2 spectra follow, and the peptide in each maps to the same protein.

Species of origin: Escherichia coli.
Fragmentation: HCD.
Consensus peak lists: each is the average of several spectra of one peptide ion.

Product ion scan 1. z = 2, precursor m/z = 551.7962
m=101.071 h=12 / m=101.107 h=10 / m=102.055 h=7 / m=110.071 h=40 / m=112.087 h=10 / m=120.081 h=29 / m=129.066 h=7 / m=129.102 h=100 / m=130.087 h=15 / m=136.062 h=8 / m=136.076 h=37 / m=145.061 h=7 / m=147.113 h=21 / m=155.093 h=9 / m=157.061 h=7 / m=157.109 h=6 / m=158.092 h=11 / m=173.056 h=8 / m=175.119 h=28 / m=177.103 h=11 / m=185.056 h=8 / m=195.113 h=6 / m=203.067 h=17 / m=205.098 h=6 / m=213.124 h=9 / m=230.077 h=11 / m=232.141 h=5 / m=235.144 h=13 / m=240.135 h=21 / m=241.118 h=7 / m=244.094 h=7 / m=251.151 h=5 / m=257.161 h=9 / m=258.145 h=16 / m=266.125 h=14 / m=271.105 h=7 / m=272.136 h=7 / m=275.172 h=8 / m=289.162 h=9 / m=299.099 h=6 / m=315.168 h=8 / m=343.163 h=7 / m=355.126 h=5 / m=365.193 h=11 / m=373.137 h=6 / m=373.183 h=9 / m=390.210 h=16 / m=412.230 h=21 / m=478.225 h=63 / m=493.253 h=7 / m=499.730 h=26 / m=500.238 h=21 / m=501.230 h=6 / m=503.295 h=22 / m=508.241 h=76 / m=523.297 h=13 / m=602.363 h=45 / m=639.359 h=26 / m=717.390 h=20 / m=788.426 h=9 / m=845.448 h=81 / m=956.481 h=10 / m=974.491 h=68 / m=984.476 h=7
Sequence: KEGADVLTGGR (99%)
Ion assignments:
101.107 a1
102.055 immonium E
112.087 immonium R-NH3
157.109 y1-H2O
158.092 y1-NH3
175.119 y1
232.141 y2
240.135 b2-H2O
241.118 b2-NH3
244.094 internal GAD
258.145 b2
272.136 y3-NH3
289.162 y3
315.168 b3
343.163 internal GADV
373.137 internal EGAD
373.183 y4-NH3
390.210 y4
501.230 b5
503.295 y5
602.363 y6
717.390 y7
788.426 y8
845.448 y9
956.481 y10-H2O
974.491 y10

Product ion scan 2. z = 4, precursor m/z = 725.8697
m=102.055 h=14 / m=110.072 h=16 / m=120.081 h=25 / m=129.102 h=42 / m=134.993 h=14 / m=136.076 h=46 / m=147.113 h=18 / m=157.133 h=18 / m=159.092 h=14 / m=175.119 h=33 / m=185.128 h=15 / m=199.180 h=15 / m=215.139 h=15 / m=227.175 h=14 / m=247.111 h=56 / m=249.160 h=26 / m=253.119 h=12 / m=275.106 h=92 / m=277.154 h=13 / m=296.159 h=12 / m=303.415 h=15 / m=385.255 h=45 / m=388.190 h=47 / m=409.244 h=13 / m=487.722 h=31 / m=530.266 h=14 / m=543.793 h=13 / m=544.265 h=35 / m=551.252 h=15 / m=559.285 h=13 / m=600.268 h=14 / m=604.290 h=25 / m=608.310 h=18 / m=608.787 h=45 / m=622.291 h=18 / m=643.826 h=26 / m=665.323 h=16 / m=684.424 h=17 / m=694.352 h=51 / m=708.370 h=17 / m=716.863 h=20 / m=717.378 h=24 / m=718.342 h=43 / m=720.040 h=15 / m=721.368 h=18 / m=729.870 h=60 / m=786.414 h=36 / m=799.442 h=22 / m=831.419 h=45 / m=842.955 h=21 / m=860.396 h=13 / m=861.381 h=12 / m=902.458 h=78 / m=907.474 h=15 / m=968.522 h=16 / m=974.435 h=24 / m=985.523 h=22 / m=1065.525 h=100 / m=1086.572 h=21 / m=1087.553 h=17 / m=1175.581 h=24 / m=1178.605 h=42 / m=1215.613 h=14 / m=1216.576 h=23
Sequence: IADRM(ox)EQNLELLATAETWDNGKPIR (99%)
Ion assignments:
102.055 immonium E
157.133 a2
159.092 immonium W
175.119 y1
185.128 b2
199.180 internal LL-CO
227.175 internal LL
385.255 y3
487.722 b8^2+
543.793 y9^2+
544.265 b9^2+
600.268 b10-NH3^2+
608.310 y10^2+
608.787 b10^2+
643.826 y11^2+
665.323 b11^2+
694.352 y12^2+
721.368 p-H2O^4+
729.870 y13^2+
786.414 y14^2+
799.442 y7
842.955 y15^2+
860.396 b7
907.474 y16^2+
974.435 b8
985.523 y8
1086.572 y9
1215.613 y10
1216.576 b10

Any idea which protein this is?
Aldehyde dehydrogenase B (aldB, P37685).

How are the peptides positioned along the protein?
IADRMEQNLELLATAETWDNGKPIR (93-117), KEGADVLTGGR (367-377).

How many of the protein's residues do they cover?
36 of 512 residues (7%).